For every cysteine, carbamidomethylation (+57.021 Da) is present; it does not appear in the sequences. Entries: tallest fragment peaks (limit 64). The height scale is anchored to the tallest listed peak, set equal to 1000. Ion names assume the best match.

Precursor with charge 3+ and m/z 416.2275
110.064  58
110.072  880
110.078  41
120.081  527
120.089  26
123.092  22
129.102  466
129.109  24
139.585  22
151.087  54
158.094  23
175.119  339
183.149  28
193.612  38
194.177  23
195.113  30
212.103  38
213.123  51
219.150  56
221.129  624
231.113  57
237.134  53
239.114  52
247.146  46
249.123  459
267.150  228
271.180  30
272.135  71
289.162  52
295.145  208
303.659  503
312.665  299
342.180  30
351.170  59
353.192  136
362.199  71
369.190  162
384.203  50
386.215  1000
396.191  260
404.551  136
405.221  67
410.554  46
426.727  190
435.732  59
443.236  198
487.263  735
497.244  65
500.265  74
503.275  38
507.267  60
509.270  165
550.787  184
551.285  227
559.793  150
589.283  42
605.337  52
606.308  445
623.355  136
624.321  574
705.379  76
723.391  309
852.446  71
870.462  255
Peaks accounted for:
| m/z | ion |
|---|---|
| 110.072 | imm H |
| 120.081 | imm F |
| 158.094 | y1-NH3 |
| 175.119 | y1 |
| 193.612 | y3++ |
| 212.103 | int PN |
| 213.123 | b2-NH3 |
| 219.150 | int FV-CO |
| 221.129 | int TF-CO |
| 231.113 | int TF-H2O |
| 237.134 | int VH |
| 239.114 | int HT |
| 247.146 | int FV |
| 249.123 | int TF |
| 267.150 | int FF-CO |
| 272.135 | y2-NH3 |
| 289.162 | y2 |
| 295.145 | int FF |
| 303.659 | y5-H2O++ |
| 312.665 | y5++ |
| 353.192 | y6-H2O++ |
| 362.199 | y6++ |
| 369.190 | y3-NH3 |
| 384.203 | int FVH |
| 386.215 | y3 |
| 396.191 | int TFF |
| 410.554 | prec-NH3+++ |
| 426.727 | y7-H2O++ |
| 435.732 | y7++ |
| 487.263 | y4 |
| 500.265 | y8-H2O++ |
| 509.270 | y8++ |
| 550.787 | y9-H2O++ |
| 551.285 | y9-H2O++ isotope |
| 559.793 | y9++ |
| 606.308 | y5-H2O |
| 623.355 | b5 |
| 624.321 | y5 |
| 705.379 | y6-H2O |
| 723.391 | y6 |
| 852.446 | y7-H2O |
| 870.462 | y7 |
Best hit: KTFFVHTPNR (99%)
Theoretical neutral mass: 1245.6618 Da
Matched intensity: 86%
From protein: 3-phosphoinositide-dependent protein kinase 1 (PDPK1, O15530)
Organism: Homo sapiens
Observed mass: 1245.661 Da
Order taken from the database: none

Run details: The sample under study is from Homo sapiens. Fragmentation was done with HCD.